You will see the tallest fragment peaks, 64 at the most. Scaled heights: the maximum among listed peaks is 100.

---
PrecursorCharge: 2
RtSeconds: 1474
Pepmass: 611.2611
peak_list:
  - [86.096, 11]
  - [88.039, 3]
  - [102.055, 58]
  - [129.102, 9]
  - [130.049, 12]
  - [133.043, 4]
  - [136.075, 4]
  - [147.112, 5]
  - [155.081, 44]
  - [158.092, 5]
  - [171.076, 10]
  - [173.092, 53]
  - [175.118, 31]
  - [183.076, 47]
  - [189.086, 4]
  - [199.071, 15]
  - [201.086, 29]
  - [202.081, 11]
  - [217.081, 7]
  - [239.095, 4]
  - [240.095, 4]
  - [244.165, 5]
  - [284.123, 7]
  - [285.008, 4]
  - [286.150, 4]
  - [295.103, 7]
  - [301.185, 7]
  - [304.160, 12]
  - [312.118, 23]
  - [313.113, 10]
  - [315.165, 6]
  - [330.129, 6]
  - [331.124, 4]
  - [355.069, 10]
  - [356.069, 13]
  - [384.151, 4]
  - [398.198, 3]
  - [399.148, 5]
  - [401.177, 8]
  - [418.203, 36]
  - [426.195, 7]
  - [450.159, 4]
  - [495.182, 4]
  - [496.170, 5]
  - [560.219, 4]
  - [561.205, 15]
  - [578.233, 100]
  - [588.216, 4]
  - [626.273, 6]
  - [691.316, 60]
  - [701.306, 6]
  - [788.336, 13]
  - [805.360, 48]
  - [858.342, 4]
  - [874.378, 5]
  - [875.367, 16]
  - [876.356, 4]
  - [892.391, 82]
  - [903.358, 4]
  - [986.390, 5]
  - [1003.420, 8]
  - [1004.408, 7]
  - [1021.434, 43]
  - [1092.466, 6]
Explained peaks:
y1 175.118
y2 304.160
y3 418.203
y4 578.233
y5 691.316
y6 805.360
y7 892.391
y8 1021.434
y9 1092.466
b2 201.086
b3 330.129
y1-NH3 158.092
y2-H2O 286.150
y3-NH3 401.177
y4-H2O 560.219
y4-NH3 561.205
y6-NH3 788.336
y7-H2O 874.378
y7-NH3 875.367
y8-H2O 1003.420
y8-NH3 1004.408
b2-H2O 183.076
b3-H2O 312.118
b4-H2O 399.148
b6-H2O 626.273
a1 102.055
a2 173.092
internal ES-CO 189.086
internal ES-H2O 199.071
internal SN 202.081
internal ES 217.081
internal ESN-H2O 313.113
internal SNL 315.165
internal ESN 331.124
Imm-L/I 86.096
Imm-C(cam) 133.043
ID: EAESNLC(cam)NER [near certain, 99%]
Elemental formula: C46H76N16O21S
Theoretical neutral mass: 1220.5092 Da
Error: -1.2 ppm
Matched intensity: 80%
Cleavages seen: 9 of 9
Protein: Uncharacterized protein (MEDL_22038, A0A8S3RGU2)
Location: 397-406
Organism: Mytilus edulis
Observed mass: 1220.508 Da

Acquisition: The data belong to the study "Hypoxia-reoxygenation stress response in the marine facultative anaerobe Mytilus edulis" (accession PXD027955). The sample derives from Mytilus edulis. Sample conditions: material: digestive gland mitochondria; extract: phosphoprotein enrichment; treatment: normoxic control. The digesting enzyme was trypsin. Which instrument? Q Exactive.